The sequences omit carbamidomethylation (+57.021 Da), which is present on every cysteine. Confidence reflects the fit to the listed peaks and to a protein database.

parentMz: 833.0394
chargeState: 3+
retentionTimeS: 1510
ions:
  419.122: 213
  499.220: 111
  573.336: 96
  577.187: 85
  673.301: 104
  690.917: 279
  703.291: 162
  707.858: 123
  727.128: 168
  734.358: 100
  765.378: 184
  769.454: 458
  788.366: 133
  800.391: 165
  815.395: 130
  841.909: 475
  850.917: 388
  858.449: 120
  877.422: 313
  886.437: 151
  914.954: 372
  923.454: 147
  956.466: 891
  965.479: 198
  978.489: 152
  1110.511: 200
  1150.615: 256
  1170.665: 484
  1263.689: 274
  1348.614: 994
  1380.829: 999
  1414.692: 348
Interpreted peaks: CEE internal 419.12 | b5-H2O 499.22 | b7 703.29 | b13^2 707.86 | b15^2 800.39 | b16-H2O^2 841.91 | b16^2 850.92 | b17-H2O^2 877.42 | b17^2 886.44 | b18^2 914.95 | b19-H2O^2 956.47 | b19^2 965.48 | b13 1414.69
Leading candidate: SQAETGEIKGHYLNATAGTCEEM (confidence 90%)
Elemental formula: C102H161N29O40S2
Mass error: +2.7 ppm
Share of listed intensity explained: 42%
Cleavages seen: 7 of 22
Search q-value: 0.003
Protein match: Ribulose bisphosphate carboxylase large chain (rbcL, O03042)
Residues: 228-250
Protein's organism: Arabidopsis thaliana
Residues the ladder does not order: S1-E7, I8-L13, N14-A15, C20-M23

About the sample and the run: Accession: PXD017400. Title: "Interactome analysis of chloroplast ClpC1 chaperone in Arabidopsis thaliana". Taxon: Arabidopsis thaliana. Conditions of this sample: material: rosette leaf, StrepTactin affinity eluate. The protein sample was treated with trypsin for digestion. The spectra were recorded on Q Exactive.